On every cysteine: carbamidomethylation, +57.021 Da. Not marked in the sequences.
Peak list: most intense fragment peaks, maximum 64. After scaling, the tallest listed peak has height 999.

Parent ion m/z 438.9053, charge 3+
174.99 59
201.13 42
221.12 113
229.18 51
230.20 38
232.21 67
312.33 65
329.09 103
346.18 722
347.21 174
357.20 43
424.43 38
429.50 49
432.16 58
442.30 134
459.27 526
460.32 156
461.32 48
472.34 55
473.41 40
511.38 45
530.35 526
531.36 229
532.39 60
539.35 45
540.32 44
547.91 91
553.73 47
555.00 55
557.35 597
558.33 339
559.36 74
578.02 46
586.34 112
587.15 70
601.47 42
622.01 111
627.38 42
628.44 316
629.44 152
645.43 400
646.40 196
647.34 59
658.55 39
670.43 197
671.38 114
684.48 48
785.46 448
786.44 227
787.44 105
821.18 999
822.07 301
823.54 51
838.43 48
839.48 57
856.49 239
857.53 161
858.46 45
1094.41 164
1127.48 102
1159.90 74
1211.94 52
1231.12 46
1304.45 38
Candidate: KAELDIDALNGR (confident)
Monoisotopic mass: 1313.6939 Da | Cleavages seen: 7 of 11 | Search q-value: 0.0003 | From protein: Chromodomain-helicase-DNA-binding protein 7 (CHD7, Q9P2D1) | Taxon: Homo sapiens | Neutral mass: 1313.694 Da
Ion assignments:
y2+: 232.21
y3+: 346.18
y4+: 459.27
y5+: 530.35
y6+: 645.43
b4+: 442.30
b5+: 557.35
b6+: 670.43
b7+: 785.46
b8+: 856.49
y6-H2O+: 627.38
b5-H2O+: 539.35
b8-H2O+: 838.43
b8-NH3+: 839.48
y4+ M+1: 460.32
y5+ M+1: 531.36
y6+ M+1: 646.40
b7+ M+1: 786.44
b8+ M+1: 857.53

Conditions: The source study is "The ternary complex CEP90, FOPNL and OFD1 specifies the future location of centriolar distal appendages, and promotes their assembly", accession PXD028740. The sample material stems from Homo sapiens. Experimental condition: strain: HEK293 Flp-In T-REx; material: centrosome-nucleus complexes; extract: streptavidin pull-down (BioID). Proteins were subjected to digestion with trypsin. Which instrument and fragmentation? Orbitrap Fusion and CID. The fragment scans are low resolution (about ±0.5 m/z).